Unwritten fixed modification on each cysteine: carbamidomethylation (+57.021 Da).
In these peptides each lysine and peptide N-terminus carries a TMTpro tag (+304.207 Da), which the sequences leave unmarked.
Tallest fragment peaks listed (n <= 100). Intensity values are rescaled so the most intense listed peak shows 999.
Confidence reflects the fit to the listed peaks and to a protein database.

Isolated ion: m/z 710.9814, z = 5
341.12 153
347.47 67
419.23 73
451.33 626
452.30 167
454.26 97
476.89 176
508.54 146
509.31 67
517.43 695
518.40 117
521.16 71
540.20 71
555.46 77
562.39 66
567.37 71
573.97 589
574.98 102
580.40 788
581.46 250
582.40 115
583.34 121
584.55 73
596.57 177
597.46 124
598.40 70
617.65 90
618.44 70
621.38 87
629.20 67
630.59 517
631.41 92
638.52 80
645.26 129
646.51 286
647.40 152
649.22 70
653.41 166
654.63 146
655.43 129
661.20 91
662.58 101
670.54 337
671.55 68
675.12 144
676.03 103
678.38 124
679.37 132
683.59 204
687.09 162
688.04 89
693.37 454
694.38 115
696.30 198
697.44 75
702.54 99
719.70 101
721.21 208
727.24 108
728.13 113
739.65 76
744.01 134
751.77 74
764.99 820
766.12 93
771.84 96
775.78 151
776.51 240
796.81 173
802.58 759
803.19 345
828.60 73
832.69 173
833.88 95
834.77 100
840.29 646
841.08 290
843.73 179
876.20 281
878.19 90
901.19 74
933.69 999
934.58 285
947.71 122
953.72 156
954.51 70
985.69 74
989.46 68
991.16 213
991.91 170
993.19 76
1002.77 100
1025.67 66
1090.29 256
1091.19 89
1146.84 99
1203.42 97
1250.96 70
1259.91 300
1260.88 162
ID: ADLESESFRPNLSDPSELLLPDQIEK
Confidence in the match: 99%
Monoisotopic mass: 3549.8700 Da
Precursor mass error: +0.2 ppm
Backbone bonds with an ion: 12 of 25
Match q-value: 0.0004
Protein match: Oxidation resistance protein 1 (OXR1, Q8N573)
Protein positions: 697-722
Organism: Homo sapiens
Precursor neutral mass: 3549.871 Da
Order not shown by the fragments: A1-R9, P10-L12, P15-S16, P21-Q23
Explained peaks:
- y3^2, 347.47
- y1, 451.33
- y1 iso1, 452.30
- y6^2, 517.43
- y2-18, 562.39
- y7^2, 573.97
- y2, 580.40
- y2 iso1, 581.46
- y8^2, 630.59
- b9^2, 670.54
- y9^2, 687.09
- y3, 693.37
- y3 iso1, 694.38
- b12^2, 832.69
- y12^2, 843.73
- b13^2, 876.20
- y13^2, 901.19
- b14^2, 933.69
- b16^2, 1025.67
- b17^2, 1090.29
- b18^2 or y7, 1146.84
- b19^2, 1203.42
- y8 or b20^2, 1259.91

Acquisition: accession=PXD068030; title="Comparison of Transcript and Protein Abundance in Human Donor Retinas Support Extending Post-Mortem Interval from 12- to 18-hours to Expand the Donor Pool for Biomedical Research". Sample origin: Homo sapiens. The sample: material: retina (macular punch inferior to fovea); mixed in multiplex: post-mortem interval 12 h and 18 h, 7 donors; fraction: high pH fraction 24% acetonitrile. Proteolysis was carried out with trypsin. Recorded with CID fragmentation (instrument: Orbitrap Eclipse). Fragment tolerance: 0.5 m/z.